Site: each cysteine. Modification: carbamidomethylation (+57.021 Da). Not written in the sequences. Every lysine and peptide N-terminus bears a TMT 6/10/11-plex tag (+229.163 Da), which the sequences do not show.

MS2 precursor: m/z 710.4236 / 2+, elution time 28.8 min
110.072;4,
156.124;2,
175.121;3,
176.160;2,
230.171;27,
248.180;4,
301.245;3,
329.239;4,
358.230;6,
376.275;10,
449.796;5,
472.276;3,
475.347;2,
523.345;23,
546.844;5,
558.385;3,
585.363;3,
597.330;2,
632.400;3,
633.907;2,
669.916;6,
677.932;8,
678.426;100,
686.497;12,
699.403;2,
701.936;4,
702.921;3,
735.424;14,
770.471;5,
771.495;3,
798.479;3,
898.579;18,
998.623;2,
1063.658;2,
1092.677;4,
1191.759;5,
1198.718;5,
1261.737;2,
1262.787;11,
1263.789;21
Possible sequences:
1. QNINVM[Oxidation]VK - 90%
Elemental formula: C56[13C]8H112N14[15N]2O17S
Monoisotopic mass: 1418.8321 Da
Cleavages seen: 7 of 7
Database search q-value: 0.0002
Source protein: Vacuolar protein sorting 13 homolog C (Vps13c, A0A8I5ZMR7)
Precursor neutral mass: 1418.833 Da
Stretches of unproven order: none
Fragment ions: 376.275: y1; 475.347: y2; 358.230: b1; 472.276: b2; 585.363: b3; 699.403: b4; 798.479: b5; 558.385: y3-CH4SO; 771.495: y5-CH4SO; 998.623: y7-CH4SO; 678.426: p-CH4SO²⁺; 230.171: tag ion

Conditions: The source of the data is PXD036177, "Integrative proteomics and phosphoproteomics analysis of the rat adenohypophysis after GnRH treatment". Species: Rattus norvegicus. The sample: material: adenohypophysis; multiplexed conditions: negative control and GnRH (gonadorelin) treated. The enzyme used for digestion was trypsin. Data were collected with HCD fragmentation on Q Exactive HF.